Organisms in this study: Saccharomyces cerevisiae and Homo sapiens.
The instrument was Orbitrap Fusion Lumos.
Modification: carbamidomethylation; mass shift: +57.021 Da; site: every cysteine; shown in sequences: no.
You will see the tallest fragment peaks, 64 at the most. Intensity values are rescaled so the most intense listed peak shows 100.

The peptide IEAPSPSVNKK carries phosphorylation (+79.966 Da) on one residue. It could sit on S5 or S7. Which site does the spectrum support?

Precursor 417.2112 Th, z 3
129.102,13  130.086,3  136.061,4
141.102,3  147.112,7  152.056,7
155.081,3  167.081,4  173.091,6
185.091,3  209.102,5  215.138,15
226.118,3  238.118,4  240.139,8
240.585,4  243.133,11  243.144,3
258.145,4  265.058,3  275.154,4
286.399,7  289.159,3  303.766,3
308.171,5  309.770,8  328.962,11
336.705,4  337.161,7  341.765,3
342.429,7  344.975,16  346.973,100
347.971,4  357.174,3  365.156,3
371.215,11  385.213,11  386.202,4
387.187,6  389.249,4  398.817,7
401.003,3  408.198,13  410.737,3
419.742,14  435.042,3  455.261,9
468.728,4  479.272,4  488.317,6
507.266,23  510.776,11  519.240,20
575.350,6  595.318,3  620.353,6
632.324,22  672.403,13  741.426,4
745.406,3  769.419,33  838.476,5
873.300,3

A modification at S5 accounts for y6^2+ at 336.705, y5 at 575.350 and y6 at 672.403, whereas one at S7 does not. Site assignment: S5 (IEAPS[Phospho]PSVNKK).

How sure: very strong, 99%
Peak labels:
y1-H2O: 129.102
y1-NH3: 130.086
y1: 147.112
a2: 215.138
b2: 243.133
y6^2+: 336.705
y7-H3PO4^2+: 371.215
y3: 389.249
y8-H3PO4^2+: 419.742
y9-H3PO4^2+: 455.261
y8^2+: 468.728
y4: 488.317
y5: 575.350
y6: 672.403
y7-H3PO4: 741.426
y8-H3PO4: 838.476